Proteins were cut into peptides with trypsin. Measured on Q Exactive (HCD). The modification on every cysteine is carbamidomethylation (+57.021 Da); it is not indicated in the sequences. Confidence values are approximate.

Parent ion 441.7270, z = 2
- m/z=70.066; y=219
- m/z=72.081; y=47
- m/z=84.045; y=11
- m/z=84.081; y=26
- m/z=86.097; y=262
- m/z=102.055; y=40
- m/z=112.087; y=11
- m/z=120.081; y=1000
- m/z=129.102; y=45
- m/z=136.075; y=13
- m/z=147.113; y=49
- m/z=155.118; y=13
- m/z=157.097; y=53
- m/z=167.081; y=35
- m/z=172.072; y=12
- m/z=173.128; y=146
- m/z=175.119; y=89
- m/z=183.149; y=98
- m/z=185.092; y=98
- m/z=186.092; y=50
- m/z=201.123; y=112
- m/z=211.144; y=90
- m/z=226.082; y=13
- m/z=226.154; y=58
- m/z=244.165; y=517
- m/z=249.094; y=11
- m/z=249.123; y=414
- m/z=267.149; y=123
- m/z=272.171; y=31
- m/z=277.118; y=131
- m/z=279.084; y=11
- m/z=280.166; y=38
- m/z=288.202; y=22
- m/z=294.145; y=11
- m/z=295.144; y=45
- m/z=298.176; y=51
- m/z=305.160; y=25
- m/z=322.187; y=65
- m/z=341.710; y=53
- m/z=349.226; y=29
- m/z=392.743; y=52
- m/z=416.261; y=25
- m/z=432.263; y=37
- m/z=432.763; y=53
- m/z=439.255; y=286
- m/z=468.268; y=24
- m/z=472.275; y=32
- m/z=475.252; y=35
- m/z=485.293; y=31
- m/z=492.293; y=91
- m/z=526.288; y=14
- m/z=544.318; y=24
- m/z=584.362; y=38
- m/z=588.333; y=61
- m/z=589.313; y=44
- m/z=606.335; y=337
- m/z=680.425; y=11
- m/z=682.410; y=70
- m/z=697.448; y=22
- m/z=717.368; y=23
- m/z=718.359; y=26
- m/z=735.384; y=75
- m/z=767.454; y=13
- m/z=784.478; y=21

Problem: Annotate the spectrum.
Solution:
y1	175.119
y2	322.187
y4	492.293
y5	606.335
y6	735.384
b2	277.118
y2-NH3	305.160
y5-NH3	589.313
y6-H2O	717.368
a2	249.123
internal NG	172.072
imm(E-H2O)	84.045
imm(L/I)	86.097
imm(E)	102.055
imm(R-NH3)	112.087
imm(F)	120.081

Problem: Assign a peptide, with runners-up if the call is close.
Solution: {"FENGIFR": "99%"}

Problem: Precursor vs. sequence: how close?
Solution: The m/z should be 441.7271 in theory, so the error is -0.1 ppm.

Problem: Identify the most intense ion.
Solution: Identity of m/z 120.081: imm(F) - the immonium ion of phenylalanine.

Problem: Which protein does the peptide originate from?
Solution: Basement membrane-specific heparan sulfate proteoglycan core protein (PSYICH_LOCUS13547, A0A9P0D2X8), residues 2606 to 2612 (not unique: other genes encoding it, 1).